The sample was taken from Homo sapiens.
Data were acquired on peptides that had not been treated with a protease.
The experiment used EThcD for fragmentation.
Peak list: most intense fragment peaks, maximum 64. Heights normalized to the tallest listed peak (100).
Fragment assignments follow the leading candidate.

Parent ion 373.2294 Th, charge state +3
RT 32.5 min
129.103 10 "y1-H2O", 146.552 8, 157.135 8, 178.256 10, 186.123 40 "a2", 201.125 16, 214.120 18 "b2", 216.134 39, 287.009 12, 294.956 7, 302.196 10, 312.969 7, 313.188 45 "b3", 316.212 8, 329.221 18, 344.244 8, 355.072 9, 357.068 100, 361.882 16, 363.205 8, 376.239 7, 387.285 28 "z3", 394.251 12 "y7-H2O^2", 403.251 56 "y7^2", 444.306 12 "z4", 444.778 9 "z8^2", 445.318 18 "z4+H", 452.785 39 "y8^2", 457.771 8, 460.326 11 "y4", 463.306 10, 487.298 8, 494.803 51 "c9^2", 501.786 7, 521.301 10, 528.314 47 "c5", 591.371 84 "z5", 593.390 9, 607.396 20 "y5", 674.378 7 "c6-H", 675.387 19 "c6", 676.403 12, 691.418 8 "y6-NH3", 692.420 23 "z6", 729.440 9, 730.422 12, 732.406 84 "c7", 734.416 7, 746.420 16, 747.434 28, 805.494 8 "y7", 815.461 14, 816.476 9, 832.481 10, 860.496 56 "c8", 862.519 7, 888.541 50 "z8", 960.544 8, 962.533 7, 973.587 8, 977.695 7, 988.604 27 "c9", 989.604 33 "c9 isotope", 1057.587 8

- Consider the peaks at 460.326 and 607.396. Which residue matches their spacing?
  Measured gap 147.070 versus residue mass 147.068: a match to phenylalanine (F).

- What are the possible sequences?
  NVVPTFGKKK (confidence 0.99)